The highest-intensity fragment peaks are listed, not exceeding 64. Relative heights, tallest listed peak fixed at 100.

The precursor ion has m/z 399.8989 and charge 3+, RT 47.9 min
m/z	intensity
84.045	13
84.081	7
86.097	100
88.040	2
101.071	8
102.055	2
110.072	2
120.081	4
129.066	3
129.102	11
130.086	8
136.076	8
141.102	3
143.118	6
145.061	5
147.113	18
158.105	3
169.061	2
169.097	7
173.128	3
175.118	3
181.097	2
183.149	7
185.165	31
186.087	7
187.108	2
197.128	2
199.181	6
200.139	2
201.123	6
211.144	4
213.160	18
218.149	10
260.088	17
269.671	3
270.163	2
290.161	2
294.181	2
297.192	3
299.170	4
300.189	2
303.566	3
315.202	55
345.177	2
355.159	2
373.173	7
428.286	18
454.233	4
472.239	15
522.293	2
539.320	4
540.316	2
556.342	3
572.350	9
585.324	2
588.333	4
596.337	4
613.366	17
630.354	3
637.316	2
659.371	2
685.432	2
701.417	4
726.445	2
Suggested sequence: VLSGDLGQLPAK
Conf.: very strong
Intensity explained: 83% | Backbone bonds with an ion: 9 of 11 | Order taken from the database: V1-L2, G4-D5
Ions assigned:
84.045	13	Q-NH3 immonium
84.081	7	K-NH3 immonium
86.097	100	L/I immonium
88.040	2	D immonium
101.071	8	Q immonium
102.055	2	?
110.072	2	?
120.081	4	?
129.066	3	?
129.102	11	y1-H2O
130.086	8	y1-NH3
136.076	8	?
141.102	3	int PA-CO
143.118	6	?
145.061	5	int SG
147.113	18	y1
158.105	3	y3²⁺
169.061	2	?
169.097	7	int PA
173.128	3	?
175.118	3	?
181.097	2	?
183.149	7	int LP-CO
185.165	31	a2
186.087	7	int GQ
187.108	2	?
197.128	2	?
199.181	6	?
200.139	2	y2-H2O
201.123	6	y2-NH3
211.144	4	int LP
213.160	18	b2
218.149	10	y2
260.088	17	int SGD
269.671	3	?
270.163	2	y5-NH3²⁺
290.161	2	?
294.181	2	?
297.192	3	y3-H2O
299.170	4	int LGQ
300.189	2	b3
303.566	3	?
315.202	55	y3
345.177	2	?
355.159	2	?
373.173	7	int LSGD
428.286	18	y4
454.233	4	b5-H2O
472.239	15	b5
522.293	2	?
539.320	4	y5-NH3
540.316	2	?
556.342	3	y5
572.350	9	?
585.324	2	b6
588.333	4	?
596.337	4	y6-NH3
613.366	17	y6
630.354	3	?
637.316	2	?
659.371	2	?
685.432	2	?
701.417	4	?
726.445	2	y7

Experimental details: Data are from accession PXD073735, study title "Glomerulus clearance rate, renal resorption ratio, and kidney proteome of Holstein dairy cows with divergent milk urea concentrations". Taxonomy: Bos taurus. Recorded for this sample: strain: German Holstein; material: kidney cortex and medulla; medium: total mixed ration, 15% crude protein. The proteins were cleaved with trypsin. Source instrument: Q Exactive HF.